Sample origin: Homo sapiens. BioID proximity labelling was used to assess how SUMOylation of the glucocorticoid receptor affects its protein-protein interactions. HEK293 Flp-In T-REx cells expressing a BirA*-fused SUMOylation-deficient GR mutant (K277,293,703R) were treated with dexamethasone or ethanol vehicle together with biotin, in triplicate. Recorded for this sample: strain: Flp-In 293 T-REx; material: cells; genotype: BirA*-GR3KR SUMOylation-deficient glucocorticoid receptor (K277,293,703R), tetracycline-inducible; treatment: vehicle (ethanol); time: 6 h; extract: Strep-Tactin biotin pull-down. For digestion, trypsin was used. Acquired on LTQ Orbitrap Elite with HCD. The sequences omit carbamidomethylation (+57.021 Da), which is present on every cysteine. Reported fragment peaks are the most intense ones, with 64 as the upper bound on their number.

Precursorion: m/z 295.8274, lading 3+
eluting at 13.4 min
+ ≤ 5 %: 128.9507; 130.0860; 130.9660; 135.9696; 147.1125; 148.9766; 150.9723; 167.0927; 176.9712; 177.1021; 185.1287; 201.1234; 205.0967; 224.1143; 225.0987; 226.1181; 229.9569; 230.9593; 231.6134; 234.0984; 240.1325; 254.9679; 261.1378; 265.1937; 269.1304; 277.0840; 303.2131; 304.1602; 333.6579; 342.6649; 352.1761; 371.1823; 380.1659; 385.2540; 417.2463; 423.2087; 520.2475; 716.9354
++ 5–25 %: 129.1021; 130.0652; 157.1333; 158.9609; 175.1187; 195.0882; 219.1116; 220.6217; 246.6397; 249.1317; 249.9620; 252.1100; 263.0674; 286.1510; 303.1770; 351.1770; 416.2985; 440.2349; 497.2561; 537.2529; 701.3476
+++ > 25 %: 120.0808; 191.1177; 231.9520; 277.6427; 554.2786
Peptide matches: {"IAFGGHQR": "99%"}
PTMs: none
Precursor mass error: -1.5 ppm
Share of listed intensity explained: 71%
Observed mass: 884.460 Da
Interpreted peaks:
554.2786 y5
120.0808 F immonium
191.1177 internal AF-CO
277.6427 y5(2+)
175.1187 y1
351.1770 y6(2+)
220.6217 y3(2+)
497.2561 y4
303.1770 y2
537.2529 y5-NH3
157.1333 a2
249.1317 y4(2+)
701.3476 y6
440.2349 y3
252.1100 internal GGH
286.1510 y2-NH3
195.0882 internal GH
219.1116 internal AF
205.0967 internal FG
177.1021 internal FG-CO
269.1304 y5-NH3(2+)
380.1659 internal GGHQ
185.1287 b2
342.6649 y6-NH3(2+)
167.0927 internal GH-CO
423.2087 y3-NH3